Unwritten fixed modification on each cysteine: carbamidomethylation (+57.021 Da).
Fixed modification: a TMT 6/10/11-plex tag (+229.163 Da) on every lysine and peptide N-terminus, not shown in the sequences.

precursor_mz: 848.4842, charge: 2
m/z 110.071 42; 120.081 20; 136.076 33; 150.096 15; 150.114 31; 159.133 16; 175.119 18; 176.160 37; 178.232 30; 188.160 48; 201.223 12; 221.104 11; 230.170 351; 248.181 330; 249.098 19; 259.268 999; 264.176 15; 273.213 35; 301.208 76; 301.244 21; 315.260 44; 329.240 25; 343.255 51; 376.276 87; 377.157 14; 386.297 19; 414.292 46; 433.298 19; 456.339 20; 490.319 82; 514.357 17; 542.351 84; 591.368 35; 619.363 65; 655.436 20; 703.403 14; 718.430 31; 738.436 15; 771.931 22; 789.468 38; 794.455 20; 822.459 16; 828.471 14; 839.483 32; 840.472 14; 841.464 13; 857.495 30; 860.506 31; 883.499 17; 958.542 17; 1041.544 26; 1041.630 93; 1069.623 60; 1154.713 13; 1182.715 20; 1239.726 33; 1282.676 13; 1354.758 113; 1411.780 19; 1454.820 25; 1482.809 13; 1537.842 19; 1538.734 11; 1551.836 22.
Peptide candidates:
1. AIQISN[Deamidated]TFTNK: 0.95
PTMs: deamidation on N6
Chemical formula: C70[13C]8H128N16[15N]2O23
Precursor mass error: -4.1 ppm
Explained intensity: 29%
Cleavages seen: 9 of 10
Precursor neutral mass: 1694.954 Da
Residues the ladder does not order: S5-N6
Peak annotations:
  376.276 y1+
  490.319 y2+
  591.368 y3+
  738.436 y4+
  839.483 y5+
  1041.544 y7+
  1282.676 y9+
  301.208 b1+
  414.292 b2+
  542.351 b3+
  655.436 b4+
  857.495 b6+
  958.542 b7+
  822.459 y5-NH3+
  840.472 b6-NH3+
  273.213 a1+
  386.297 a2+
  514.357 a3+
  120.081 imm F
  230.170 tag ion

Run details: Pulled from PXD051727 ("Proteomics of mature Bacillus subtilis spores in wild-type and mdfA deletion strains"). Material from Bacillus subtilis PY79 was analysed. The sample: strain: PY79; material: mature spores; extract: high pH reversed-phase peptide fraction; fraction: 6. Protein digestion was performed with trypsin. Instrument for these spectra: Orbitrap Fusion.